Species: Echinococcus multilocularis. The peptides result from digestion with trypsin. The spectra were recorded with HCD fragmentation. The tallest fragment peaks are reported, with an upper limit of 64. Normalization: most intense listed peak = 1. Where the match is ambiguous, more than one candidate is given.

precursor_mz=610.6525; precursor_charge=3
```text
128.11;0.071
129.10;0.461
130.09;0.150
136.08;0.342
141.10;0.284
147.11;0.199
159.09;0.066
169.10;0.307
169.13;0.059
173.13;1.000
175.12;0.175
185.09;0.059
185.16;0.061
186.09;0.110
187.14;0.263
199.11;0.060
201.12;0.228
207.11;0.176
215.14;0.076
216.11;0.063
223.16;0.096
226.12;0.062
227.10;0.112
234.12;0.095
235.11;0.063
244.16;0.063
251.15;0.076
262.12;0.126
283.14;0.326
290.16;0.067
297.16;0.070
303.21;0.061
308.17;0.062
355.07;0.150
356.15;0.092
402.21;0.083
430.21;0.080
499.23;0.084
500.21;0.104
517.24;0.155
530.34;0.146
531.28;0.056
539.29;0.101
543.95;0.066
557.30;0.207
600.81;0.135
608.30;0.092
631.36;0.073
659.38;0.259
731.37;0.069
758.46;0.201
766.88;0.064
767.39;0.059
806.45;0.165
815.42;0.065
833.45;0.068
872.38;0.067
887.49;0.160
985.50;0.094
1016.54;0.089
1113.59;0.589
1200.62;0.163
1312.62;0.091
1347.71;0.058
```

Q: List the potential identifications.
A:
1. TVPANFSPEEVENIRK | 0.99

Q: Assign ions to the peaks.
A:
* 129.10 = y1-H2O
* 130.09 = y1-NH3
* 141.10 = internal PA-CO
* 147.11 = y1
* 169.10 = internal PA
* 173.13 = a2
* 185.09 = internal SP
* 186.09 = internal AN
* 199.11 = internal PE-CO
* 201.12 = b2
* 207.11 = internal FS-CO
* 227.10 = internal PE
* 234.12 = internal NF-CO
* 235.11 = internal FS
* 262.12 = internal NF
* 283.14 = internal PAN
* 303.21 = y2
* 356.15 = internal PEE
* 430.21 = internal PANF
* 517.24 = internal PANFS
* 530.34 = y4
* 543.95 = y14³⁺
* 557.30 = y9²⁺
* 600.81 = y10²⁺
* 659.38 = y5
* 731.37 = y12²⁺
* 758.46 = y6
* 766.88 = y13²⁺
* 815.42 = y14²⁺
* 887.49 = y7
* 1016.54 = y8
* 1113.59 = y9
* 1200.62 = y10
* 1347.71 = y11